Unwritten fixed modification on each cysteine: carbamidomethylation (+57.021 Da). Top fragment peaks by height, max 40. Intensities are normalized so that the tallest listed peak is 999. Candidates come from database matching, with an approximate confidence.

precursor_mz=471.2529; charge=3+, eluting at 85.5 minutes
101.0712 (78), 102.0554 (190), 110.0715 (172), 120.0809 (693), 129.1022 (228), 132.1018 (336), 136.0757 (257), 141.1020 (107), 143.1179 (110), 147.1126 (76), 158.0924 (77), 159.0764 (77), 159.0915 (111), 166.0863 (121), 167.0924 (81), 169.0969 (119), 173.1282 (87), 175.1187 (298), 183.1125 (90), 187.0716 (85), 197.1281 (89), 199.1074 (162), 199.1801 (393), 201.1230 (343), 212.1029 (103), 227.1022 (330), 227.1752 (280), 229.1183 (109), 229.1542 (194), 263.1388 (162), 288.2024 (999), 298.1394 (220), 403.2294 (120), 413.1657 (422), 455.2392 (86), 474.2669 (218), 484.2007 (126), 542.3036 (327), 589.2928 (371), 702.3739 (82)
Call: LIAPEADLDADLR (confidence 99%)
Theoretical neutral mass: 1410.7355 Da; Precursor mass error: +1.0 ppm; Explained intensity: 43%; Bond coverage: 7 of 12; Source protein: Titin isoform X1 (ttn.1, A0AC58GHJ4); Location: 16180-16192; Protein's organism: Danio rerio; Observed mass: 1410.737 Da; Order taken from the database: A3-D7
Assigned peaks:
288.2024: y2
413.1657: internal PEAD
199.1801: a2
589.2928: y5
175.1187: y1
227.1752: b2
298.1394: internal APE
474.2669: y4
102.0554: immonium E
403.2294: y3
702.3739: y6
158.0924: y1-NH3

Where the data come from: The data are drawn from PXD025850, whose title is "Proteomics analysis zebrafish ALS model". Organism: Danio rerio. Proteomics of 6 day old zebrafish larvae comparing a stable C9orf72 knockdown line (C9-miR, synthetic miRNA) with wild-type siblings. The study asks how reduced C9orf72 function alters the larval proteome in an ALS/FTD model. Recorded for this sample: material: whole larvae; time: 6 days post fertilization. The enzyme used for digestion was trypsin. Instrument of acquisition: Q Exactive.